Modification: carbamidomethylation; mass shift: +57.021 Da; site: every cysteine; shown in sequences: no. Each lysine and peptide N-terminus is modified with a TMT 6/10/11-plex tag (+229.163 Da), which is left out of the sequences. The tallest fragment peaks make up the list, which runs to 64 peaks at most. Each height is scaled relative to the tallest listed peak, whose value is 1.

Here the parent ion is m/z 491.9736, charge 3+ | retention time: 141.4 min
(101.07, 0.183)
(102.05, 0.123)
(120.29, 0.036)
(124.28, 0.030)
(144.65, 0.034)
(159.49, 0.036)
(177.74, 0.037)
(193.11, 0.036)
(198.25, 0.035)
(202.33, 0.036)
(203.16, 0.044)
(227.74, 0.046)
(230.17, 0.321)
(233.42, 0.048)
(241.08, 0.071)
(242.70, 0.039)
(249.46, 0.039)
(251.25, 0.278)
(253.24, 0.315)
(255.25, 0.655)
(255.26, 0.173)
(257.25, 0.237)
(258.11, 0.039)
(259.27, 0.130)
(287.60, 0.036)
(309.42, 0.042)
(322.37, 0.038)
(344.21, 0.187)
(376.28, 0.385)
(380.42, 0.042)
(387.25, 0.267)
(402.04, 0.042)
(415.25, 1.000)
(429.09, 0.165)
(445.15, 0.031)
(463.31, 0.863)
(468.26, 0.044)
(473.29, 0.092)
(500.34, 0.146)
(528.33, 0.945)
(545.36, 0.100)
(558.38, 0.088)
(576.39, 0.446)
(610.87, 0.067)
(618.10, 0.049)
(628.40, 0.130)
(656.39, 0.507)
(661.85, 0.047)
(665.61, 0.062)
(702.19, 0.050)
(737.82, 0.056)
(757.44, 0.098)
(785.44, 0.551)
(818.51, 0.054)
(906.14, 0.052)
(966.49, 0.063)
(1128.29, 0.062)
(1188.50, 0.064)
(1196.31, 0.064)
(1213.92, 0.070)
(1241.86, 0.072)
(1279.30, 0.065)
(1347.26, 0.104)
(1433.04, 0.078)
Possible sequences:
1. NALQELLSK, probability 99%
Molecular formula: C60[13C]8H118N14[15N]2O19 | Calculated mass: 1472.8968 Da | Backbone bonds with an ion: 8 of 8 | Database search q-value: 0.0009 | Protein match: 40S ribosomal protein S25 (A0A3Q2DZU3) | Protein positions: 84-92 | Measured neutral mass: 1472.899 Da | Residues the ladder does not order: none
Peak assignments: 376.28: y1, 463.31: y2, 576.39: y3, 818.51: y5, 344.21: b1, 415.25: b2, 528.33: b3, 656.39: b4, 785.44: b5, 558.38: y3-H2O, 387.25: a2, 500.34: a3, 628.40: a4, 757.44: a5, 258.11: internal QE, 101.07: immonium Q, 102.05: immonium E, 230.17: intact tag

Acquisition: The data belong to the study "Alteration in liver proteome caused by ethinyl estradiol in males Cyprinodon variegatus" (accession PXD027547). The sample comes from Cyprinodon variegatus. Sample conditions: run type: fraction series; material: liver; sex: male; TMT mix: 5 ethinyl estradiol 100 ng/L pools and 5 solvent control (DMSO) pools; time: 7 days exposure. Protease: trypsin. Data were collected on LTQ Orbitrap Elite.